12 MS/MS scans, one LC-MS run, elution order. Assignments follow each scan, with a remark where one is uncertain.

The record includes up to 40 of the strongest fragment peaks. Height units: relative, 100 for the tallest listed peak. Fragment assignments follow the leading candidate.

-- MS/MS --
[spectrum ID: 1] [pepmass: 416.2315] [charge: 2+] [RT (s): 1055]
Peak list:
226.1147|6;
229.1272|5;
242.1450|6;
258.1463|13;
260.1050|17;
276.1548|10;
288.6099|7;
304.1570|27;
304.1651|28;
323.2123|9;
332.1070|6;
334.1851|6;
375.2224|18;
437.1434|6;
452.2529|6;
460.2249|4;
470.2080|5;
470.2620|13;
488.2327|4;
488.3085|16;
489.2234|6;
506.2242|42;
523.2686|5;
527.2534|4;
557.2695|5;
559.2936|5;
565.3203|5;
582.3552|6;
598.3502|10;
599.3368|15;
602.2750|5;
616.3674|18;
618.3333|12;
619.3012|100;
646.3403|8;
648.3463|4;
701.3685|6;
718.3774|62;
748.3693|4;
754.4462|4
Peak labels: 304.17 is y2 | 506.22 is y4 | 619.30 is y5 | 718.38 is y6 | 602.28 is y5-NH3 | 332.11 is int(SDE)
Interpretation: IVISDER, probability 98%
Mass error: -1.6 ppm
Matched intensity: 45%
Protein's organism: Caulobacter vibrioides

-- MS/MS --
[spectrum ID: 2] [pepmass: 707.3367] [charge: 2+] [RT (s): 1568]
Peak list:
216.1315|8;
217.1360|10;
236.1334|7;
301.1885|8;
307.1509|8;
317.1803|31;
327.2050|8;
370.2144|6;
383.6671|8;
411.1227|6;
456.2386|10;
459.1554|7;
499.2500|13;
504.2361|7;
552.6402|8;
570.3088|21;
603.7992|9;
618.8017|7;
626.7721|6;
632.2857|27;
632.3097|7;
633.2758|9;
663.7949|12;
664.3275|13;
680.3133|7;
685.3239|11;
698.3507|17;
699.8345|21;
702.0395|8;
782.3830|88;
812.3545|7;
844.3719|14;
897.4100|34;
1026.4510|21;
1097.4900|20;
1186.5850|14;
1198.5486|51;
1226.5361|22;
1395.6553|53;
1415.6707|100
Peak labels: 570.31 is y4 | 685.32 is y5 | 782.38 is y6 | 897.41 is y7 | 1026.45 is y8 | 1097.49 is y9 | 1198.55 is y10 | 216.13 is b2 | 317.18 is b3 | 632.29 is b6 | 844.37 is b8 | 370.21 is b4-H2O | 499.25 is b5-H2O | 301.19 is int(KTA)
Interpretation: SKTAEDPDFFTR, probability 99%
Mass error: +1.2 ppm
Matched intensity: 48%
Protein's organism: Caulobacter vibrioides

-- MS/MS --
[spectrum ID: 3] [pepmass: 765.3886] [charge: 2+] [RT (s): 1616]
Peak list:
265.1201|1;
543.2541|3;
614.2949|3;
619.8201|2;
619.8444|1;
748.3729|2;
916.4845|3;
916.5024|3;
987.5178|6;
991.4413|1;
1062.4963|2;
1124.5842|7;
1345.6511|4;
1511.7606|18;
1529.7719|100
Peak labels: 916.48 is y8 | 987.52 is y9 | 1124.58 is y10 | 543.25 is b4 | 614.29 is b5 | 265.12 is a2 | 1529.77 is precursor
Interpretation: EYIHASVQNALER, probability 90%
Mass error: -0.5 ppm
Matched intensity: 79%
Protein's organism: Caulobacter vibrioides

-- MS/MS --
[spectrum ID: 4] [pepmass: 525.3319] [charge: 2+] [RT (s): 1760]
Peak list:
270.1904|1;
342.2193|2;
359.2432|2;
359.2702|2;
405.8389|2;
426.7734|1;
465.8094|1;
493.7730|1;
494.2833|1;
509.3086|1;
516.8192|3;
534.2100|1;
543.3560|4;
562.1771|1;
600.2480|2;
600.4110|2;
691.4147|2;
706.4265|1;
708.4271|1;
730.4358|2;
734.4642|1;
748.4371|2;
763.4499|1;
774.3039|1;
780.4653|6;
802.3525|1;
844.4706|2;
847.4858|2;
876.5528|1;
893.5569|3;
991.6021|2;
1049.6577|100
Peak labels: 359.24 is y3 | 342.22 is y6++ | 780.47 is y7 | 893.56 is y8 | 270.19 is b2 | 691.41 is b6 | 763.45 is y7-NH3 | 516.82 is precursor-NH3++ | 1049.66 is precursor
Interpretation: RLPPLNALR, probability 90%
Mass error: -1.2 ppm
Matched intensity: 77%
Protein's organism: Caulobacter vibrioides

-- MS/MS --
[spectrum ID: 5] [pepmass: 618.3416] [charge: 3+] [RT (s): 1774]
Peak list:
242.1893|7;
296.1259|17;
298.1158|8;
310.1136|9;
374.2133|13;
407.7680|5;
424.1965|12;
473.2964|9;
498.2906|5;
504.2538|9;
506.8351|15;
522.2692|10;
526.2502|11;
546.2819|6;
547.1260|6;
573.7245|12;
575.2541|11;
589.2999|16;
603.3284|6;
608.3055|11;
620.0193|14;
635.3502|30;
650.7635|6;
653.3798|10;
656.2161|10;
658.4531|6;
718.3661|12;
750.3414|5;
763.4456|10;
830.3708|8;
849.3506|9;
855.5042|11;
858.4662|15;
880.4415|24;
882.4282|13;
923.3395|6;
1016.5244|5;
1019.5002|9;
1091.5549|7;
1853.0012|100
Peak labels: 603.33 is y7 | 880.44 is y10 | 858.47 is y18++ | 310.11 is b3 | 522.27 is b5 | 635.35 is b6 | 763.45 is b7 | 504.25 is b5-H2O | 1853.00 is precursor
Interpretation: HGDIVLKPLYGGGGSGVAR, probability 90%
Mass error: +4.0 ppm
Matched intensity: 42%
Protein's organism: Caulobacter vibrioides

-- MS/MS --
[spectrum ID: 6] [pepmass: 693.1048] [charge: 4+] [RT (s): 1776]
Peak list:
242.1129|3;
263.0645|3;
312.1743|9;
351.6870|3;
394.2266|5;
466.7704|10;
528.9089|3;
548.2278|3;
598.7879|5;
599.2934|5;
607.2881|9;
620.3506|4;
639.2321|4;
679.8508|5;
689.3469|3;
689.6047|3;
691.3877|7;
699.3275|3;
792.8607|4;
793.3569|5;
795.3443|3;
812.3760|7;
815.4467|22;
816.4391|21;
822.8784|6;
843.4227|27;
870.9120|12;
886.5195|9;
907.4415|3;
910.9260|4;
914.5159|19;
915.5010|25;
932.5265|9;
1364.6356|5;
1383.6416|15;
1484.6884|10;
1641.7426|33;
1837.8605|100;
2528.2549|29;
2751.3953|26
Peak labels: 312.17 is y2 | 907.44 is y7 | 598.79 is y10++ | 792.86 is y14++ | 528.91 is y14+++ | 1641.74 is y15 | 870.91 is y16++ | 1837.86 is y17 | 2528.25 is y25 | 843.42 is y25+++ | 932.53 is b10 | 466.77 is b10++ | 1364.64 is y12-H2O | 812.38 is y15-H2O++ | 910.93 is y17-NH3++ | 351.69 is b8-H2O++ | 815.45 is b9-H2O | 816.44 is b9-NH3 | 914.52 is b10-H2O | 915.50 is b10-NH3 | 599.29 is y10++ isotope | 793.36 is y14++ isotope
Interpretation: QIAGGVHGLVPVGTTGETSTLSHEEHR, probability 90%
Mass error: +2.1 ppm
Matched intensity: 75%
Protein's organism: Caulobacter vibrioides

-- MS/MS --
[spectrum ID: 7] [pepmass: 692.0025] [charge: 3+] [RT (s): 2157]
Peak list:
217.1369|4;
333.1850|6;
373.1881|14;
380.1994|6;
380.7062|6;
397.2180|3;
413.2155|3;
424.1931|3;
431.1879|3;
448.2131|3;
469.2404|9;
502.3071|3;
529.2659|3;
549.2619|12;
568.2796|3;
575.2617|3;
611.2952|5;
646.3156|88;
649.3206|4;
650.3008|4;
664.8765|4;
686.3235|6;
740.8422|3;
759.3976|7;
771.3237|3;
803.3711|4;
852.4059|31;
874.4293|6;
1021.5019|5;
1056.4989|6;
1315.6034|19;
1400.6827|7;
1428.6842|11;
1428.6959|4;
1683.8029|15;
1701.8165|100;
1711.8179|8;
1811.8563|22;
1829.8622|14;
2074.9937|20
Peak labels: 333.19 is y3 | 448.21 is y4 | 549.26 is y5 | 646.32 is y6 | 759.40 is y7 | 380.20 is y7++ | 874.43 is y8 | 1021.50 is y9 | 1701.82 is y16 | 1829.86 is y17 | 373.19 is b3 | 1315.60 is b12 | 1428.68 is b13 | 431.19 is y4-NH3 | 1683.80 is y16-H2O | 1811.86 is y17-H2O | 217.14 is a2 | 1400.68 is a13 | 686.32 is precursor-NH3+++ | 469.24 is int(PGDKA)
Interpretation: MLQPGDKAPDFDLPTDTGR, probability 99%
Mass error: +0.9 ppm
Matched intensity: 74%
Protein's organism: Caulobacter vibrioides

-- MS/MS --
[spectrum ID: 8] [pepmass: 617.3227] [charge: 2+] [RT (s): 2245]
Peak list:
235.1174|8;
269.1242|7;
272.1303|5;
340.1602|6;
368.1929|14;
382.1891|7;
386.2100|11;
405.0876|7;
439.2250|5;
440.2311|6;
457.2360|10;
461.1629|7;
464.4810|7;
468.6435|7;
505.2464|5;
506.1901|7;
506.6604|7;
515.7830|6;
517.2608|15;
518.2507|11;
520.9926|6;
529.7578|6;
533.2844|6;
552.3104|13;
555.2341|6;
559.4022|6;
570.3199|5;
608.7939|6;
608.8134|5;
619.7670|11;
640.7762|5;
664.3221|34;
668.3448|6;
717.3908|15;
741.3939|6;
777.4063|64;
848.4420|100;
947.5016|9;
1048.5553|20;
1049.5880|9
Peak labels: 517.26 is y4 | 664.32 is y5 | 777.41 is y6 | 947.50 is y8 | 1048.56 is y9 | 386.21 is b4 | 457.24 is b5 | 570.32 is b6 | 717.39 is b7 | 848.44 is b8 | 272.13 is y2-NH3 | 515.78 is y9-H2O++ | 269.12 is b3-H2O | 368.19 is b4-H2O | 439.23 is b5-H2O | 552.31 is b6-H2O | 608.81 is precursor-NH3++
Interpretation: GQTVALFMPNR, probability 99%
Mass error: -2.2 ppm
Matched intensity: 68%
Protein's organism: Caulobacter vibrioides

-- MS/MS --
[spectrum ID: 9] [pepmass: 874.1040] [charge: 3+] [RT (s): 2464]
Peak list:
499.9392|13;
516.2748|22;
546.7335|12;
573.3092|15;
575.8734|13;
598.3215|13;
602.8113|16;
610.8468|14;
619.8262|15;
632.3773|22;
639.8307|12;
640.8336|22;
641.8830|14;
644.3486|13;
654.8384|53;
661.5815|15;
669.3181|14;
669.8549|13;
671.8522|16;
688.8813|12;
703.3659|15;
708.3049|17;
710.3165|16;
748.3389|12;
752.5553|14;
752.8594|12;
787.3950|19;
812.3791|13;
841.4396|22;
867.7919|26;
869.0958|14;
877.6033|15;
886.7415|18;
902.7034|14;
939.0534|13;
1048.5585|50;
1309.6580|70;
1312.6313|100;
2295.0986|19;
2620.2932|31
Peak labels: 1312.63 is y10 | 1048.56 is b10 | 573.31 is b11++ | 654.84 is b12++ | 703.37 is b13++ | 841.44 is b15++ | 2620.29 is precursor
Interpretation: VARPGPQDLNPYPIYQDPYNFR, probability 60%; or another sequence or form, probability 40%

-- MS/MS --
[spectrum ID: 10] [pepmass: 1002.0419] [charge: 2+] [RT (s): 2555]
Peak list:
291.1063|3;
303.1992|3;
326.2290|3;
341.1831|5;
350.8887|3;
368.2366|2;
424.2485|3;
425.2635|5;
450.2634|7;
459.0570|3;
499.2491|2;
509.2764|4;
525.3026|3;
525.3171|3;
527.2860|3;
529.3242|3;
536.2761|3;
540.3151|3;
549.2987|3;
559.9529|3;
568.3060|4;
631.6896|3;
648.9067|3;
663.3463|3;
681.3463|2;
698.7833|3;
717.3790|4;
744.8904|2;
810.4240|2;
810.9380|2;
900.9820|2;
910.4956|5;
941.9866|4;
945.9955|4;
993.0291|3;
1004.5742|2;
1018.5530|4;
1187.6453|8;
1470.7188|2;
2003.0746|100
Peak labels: 303.20 is y3 | 450.26 is y4 | 1187.65 is y11 | 717.38 is b8 | 900.98 is y18-H2O++ | 424.25 is b5-H2O | 525.30 is b6-H2O | 993.03 is precursor-H2O++ | 2003.07 is precursor
Interpretation: LASLGTSSVGLDTHLTFVGK, probability 60%; or another sequence or form, probability 40%

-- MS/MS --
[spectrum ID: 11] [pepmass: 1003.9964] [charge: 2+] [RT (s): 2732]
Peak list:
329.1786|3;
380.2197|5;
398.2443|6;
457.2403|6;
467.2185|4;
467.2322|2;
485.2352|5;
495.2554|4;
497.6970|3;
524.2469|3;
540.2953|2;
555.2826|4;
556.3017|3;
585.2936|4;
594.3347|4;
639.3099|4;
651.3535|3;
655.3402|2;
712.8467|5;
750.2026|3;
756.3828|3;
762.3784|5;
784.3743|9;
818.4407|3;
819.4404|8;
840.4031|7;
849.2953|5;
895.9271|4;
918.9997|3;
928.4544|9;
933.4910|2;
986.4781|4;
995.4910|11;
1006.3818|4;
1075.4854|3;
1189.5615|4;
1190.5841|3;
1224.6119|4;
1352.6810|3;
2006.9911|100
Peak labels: 818.44 is y8 | 485.24 is b5 | 655.34 is b7 | 784.37 is b8 | 928.45 is b10 | 1075.49 is b11 | 1189.56 is b12 | 329.18 is y3-H2O | 467.22 is b5-H2O | 457.24 is a5 | 756.38 is a8 | 995.49 is precursor-NH3++ | 2006.99 is precursor
Interpretation: EGQGIVAEGSFNPAGVFEAK, probability 90%
Mass error: +1.9 ppm
Matched intensity: 61%
Protein's organism: Caulobacter vibrioides

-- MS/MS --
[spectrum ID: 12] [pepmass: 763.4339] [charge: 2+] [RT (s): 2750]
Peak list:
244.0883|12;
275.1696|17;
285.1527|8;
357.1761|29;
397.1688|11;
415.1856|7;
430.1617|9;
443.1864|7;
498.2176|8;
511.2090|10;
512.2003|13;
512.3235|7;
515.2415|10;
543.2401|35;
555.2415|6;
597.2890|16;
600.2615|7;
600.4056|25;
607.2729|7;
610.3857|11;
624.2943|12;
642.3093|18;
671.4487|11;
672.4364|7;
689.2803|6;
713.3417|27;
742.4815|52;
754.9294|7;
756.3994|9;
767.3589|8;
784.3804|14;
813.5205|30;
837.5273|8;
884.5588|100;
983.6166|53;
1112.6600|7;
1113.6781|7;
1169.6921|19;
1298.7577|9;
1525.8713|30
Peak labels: 275.17 is y3 | 600.41 is y6 | 671.45 is y7 | 742.48 is y8 | 813.52 is y9 | 884.56 is y10 | 983.62 is y11 | 1112.66 is y12 | 1169.69 is y13 | 357.18 is b3 | 543.24 is b5 | 642.31 is b6 | 713.34 is b7 | 784.38 is b8 | 397.17 is b4-NH3 | 624.29 is b6-H2O | 767.36 is b8-NH3 | 515.24 is a5 | 754.93 is precursor-NH3++ | 285.15 is int(AAAA)
Interpretation: INEGEVAAAALLVGAK, probability 99%
Mass error: +1.4 ppm
Matched intensity: 72%
Protein's organism: Caulobacter vibrioides

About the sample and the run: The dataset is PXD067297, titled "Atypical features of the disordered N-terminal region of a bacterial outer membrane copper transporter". Taxon: Caulobacter vibrioides NA1000. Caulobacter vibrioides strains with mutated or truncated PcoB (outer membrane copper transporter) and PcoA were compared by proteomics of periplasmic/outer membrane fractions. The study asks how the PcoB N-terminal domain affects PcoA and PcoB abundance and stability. Sample details: strain: NA1000; medium: PYE. Digestion of the proteins employed trypsin. Acquisition instrument: timsTOF Pro.